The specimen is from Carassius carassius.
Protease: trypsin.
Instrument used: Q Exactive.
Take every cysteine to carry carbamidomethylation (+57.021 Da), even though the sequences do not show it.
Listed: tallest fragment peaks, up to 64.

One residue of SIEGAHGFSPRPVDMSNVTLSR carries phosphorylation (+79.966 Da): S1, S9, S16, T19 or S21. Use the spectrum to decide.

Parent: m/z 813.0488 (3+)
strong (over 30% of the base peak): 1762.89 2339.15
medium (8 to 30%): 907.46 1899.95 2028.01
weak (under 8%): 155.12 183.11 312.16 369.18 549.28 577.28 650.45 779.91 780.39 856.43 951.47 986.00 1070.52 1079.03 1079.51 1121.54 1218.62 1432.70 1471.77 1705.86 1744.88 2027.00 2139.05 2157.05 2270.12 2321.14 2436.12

The peptide is S(+79.97)IEGAHGFSPRPVDMSNVTLSR, with the modification on S1. It is S1, and not S9, that fits y16+ at 1762.89, y17+ at 1899.95 and y19+ at 2028.01. For y16+ at 1762.89, y17+ at 1899.95 and y19+ at 2028.01, S1 gives a match and placement on S16 gives none. Putting the modification on S1 matches y16+ at 1762.89, y17+ at 1899.95 and y19+ at 2028.01; putting it on T19 does not.

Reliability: 99%
What each peak is: {"b2-H3PO4+": 183.11, "b3-H3PO4+": 312.16, "b4-H3PO4+": 369.18, "b6-H3PO4+": 577.28, "y14++": 779.91, "precursor-H3PO4+++": 780.39, "y8+": 907.46, "y18++": 986.00, "y20-NH3++": 1070.52, "y20++": 1079.03, "y11+": 1218.62, "b14-H3PO4+": 1432.70, "y13+": 1471.77, "y15+": 1705.86, "y16-H2O+": 1744.88, "y16+": 1762.89, "y17+": 1899.95, "y19+": 2028.01, "y20-H2O+": 2139.05, "y20+": 2157.05, "y21+": 2270.12}